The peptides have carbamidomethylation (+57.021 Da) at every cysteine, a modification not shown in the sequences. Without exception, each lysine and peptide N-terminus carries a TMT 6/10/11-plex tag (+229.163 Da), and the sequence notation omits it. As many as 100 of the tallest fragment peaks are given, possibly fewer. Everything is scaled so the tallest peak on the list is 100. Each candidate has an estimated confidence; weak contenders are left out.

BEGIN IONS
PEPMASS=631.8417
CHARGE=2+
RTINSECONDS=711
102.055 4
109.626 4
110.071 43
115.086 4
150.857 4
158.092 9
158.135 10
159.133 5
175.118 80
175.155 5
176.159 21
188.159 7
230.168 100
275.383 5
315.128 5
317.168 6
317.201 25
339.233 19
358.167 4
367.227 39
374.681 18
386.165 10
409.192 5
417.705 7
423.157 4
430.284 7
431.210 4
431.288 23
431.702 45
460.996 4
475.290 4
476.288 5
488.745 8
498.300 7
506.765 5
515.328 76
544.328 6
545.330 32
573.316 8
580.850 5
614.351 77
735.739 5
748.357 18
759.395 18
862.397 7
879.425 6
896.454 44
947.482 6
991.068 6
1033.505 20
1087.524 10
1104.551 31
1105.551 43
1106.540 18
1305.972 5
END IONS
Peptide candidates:
1) HHEDNLLR, fairly confident, 95%
Mods: only the fixed ones
Bond coverage: 5 of 7
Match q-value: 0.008
Protein match: U5 small nuclear ribonucleoprotein 200 kDa helicase (SNRNP200, O75643)
Protein positions: 1862-1869
Taxon: Homo sapiens
Observed mass: 1261.669 Da
Stretches of unproven order: E3-D4
Ions assigned: 230.168 -> cleaved tag, 175.118 -> y1+, 515.328 -> y4+, 431.702 -> b5++, 896.454 -> y7+, 110.071 -> immonium H, 367.227 -> b1+, 339.233 -> a1+, 759.395 -> y6+, 748.357 -> b4+, 374.681 -> b4++, 158.092 -> y1-NH3+, 498.300 -> y4-NH3+, 862.397 -> b5+, 879.425 -> y7-NH3+, 476.288 -> a2+, 102.055 -> immonium E

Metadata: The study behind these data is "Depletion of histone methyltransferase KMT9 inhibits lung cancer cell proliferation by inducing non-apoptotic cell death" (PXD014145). The sample was taken from Homo sapiens. Sample details: strain: A549; material: cells; time: 3 days after transfection; medium: DMEM with 10% fetal calf serum; mixed conditions: siControl and siKMT9alpha knock-down, 4 replicates each. Digestion was done with trypsin. Acquired on Q Exactive with HCD.